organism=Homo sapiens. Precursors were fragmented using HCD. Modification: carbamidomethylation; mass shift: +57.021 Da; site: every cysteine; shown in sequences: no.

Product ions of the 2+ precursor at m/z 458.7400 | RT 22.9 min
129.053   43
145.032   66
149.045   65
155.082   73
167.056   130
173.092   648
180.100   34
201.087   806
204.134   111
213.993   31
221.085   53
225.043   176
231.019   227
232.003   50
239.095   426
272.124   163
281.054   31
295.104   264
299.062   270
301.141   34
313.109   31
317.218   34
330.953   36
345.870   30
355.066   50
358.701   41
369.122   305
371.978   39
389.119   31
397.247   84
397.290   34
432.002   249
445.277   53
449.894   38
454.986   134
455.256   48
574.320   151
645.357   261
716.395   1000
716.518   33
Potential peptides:
#1 AEAAEQLGK (near certain, 99%)
Chemical formula: C38H65N11O15; Share of listed intensity explained: 51%; Backbone bonds with an ion: 6 of 8; Protein match: Rap1 GTPase-GDP dissociation stimulator 1 (RAP1GDS1, P52306); Protein's organism: Homo sapiens
Peak annotations:
129.053   43 [n/a]
145.032   66 [n/a]
149.045   65 [n/a]
155.082   73 [n/a]
167.056   130 [n/a]
173.092   648 [a2]
180.100   34 [n/a]
201.087   806 [b2]
204.134   111 [y2]
213.993   31 [n/a]
221.085   53 [n/a]
225.043   176 [n/a]
231.019   227 [n/a]
232.003   50 [n/a]
239.095   426 [n/a]
272.124   163 [b3]
281.054   31 [n/a]
295.104   264 [n/a]
299.062   270 [n/a]
301.141   34 [n/a]
313.109   31 [n/a]
317.218   34 [y3]
330.953   36 [n/a]
345.870   30 [n/a]
355.066   50 [n/a]
358.701   41 [y7++]
369.122   305 [n/a]
371.978   39 [n/a]
389.119   31 [n/a]
397.247   84 [n/a]
397.290   34 [n/a]
432.002   249 [n/a]
445.277   53 [y4]
449.894   38 [n/a]
454.986   134 [n/a]
455.256   48 [n/a]
574.320   151 [y5]
645.357   261 [y6]
716.395   1000 [y7]
716.518   33 [n/a]